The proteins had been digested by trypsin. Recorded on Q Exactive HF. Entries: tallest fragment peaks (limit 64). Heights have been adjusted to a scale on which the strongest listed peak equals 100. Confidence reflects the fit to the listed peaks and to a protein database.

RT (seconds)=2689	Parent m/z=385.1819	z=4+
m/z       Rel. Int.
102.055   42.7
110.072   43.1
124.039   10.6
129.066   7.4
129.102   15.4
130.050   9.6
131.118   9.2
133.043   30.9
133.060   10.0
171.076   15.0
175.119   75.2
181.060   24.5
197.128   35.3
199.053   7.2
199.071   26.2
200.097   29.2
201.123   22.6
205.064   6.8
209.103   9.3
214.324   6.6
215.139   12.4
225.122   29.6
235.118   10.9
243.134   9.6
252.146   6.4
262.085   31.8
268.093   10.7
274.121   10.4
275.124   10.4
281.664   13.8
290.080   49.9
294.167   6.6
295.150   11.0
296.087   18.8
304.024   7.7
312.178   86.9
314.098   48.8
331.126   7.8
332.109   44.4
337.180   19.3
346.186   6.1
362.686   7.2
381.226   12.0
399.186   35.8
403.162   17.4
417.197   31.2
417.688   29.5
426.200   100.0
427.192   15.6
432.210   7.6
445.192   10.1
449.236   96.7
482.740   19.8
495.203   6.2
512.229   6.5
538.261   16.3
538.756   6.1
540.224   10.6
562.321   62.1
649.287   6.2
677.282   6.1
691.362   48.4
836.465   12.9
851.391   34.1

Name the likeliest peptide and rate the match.
1. ESDIEIC[+57.0215]EIHHR: 99%

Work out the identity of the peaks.
102.055 = a1 | 110.072 = imm. H | 133.043 = imm. C(cam) | 175.119 = y1 | 199.071 = b2-H2O | 215.139 = int. IE-CO | 225.122 = y3 2+ | 243.134 = int. IE | 262.085 = int. C[+57.0215]E-CO | 274.121 = int. IC[+57.0215] | 275.124 = int. HH | 281.664 = y4 2+ | 290.080 = int. C[+57.0215]E | 294.167 = y2-H2O | 295.150 = y2-NH3 | 312.178 = y2 | 314.098 = b3-H2O | 332.109 = b3 | 337.180 = y5-H2O 2+ | 346.186 = y5 2+ | 403.162 = int. EIC[+57.0215] | 417.197 = y6-H2O 2+ | 417.688 = y6-NH3 2+ | 426.200 = y6 2+ | 432.210 = y3-NH3 | 445.192 = b4 | 449.236 = y3 | 482.740 = y7 2+ | 538.261 = y8-H2O 2+ | 540.224 = int. C[+57.0215]EIH | 562.321 = y4 | 691.362 = y5 | 851.391 = y6

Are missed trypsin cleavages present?
None present.

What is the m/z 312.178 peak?
That peak, m/z 312.178, is y2: the last 2 residues (HR), charge 1+.

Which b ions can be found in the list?
b3 and b4.

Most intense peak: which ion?
m/z 426.200 is identified as y6 2+, representing the last 6 residues (CEIHHR), charge 2+.